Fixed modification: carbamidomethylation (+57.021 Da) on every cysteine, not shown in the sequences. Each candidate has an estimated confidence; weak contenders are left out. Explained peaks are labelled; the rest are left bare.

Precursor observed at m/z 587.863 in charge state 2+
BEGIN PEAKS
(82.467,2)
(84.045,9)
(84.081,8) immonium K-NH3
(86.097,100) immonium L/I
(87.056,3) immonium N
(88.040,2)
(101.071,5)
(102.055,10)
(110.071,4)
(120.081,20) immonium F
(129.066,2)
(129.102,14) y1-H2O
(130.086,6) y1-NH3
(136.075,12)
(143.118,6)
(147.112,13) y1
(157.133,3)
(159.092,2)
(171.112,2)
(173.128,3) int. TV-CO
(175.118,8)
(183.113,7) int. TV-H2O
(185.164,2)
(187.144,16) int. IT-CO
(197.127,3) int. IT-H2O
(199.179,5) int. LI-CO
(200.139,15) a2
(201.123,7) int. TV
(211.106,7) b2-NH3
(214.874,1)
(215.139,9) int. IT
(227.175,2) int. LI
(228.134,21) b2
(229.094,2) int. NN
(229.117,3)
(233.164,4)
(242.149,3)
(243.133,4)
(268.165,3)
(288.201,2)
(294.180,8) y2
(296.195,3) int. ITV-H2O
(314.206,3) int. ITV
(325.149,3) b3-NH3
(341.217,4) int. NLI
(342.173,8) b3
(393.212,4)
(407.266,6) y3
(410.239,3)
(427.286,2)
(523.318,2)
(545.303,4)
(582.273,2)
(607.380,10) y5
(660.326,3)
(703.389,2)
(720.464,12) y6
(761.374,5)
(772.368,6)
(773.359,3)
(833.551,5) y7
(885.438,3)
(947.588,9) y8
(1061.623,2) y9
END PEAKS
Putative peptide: LNNLITVLFK (0.99)
Molecular formula: C56H95N13O14
Calculated mass: 1173.7121 Da
Explained intensity: 73%
Backbone bonds with an ion: 8 of 9
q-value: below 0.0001
Source protein: Translin-associated protein X (A0A7M7GDN6)
Residues: 103-112

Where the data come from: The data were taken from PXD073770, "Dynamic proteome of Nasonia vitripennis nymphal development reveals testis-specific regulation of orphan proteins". The sample originates from Nasonia vitripennis. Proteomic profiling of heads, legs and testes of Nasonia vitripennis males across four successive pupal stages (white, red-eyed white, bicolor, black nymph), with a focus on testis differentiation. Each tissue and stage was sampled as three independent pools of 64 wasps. Proteolytic enzyme: trypsin. The mass spectrometer was Q Exactive HF.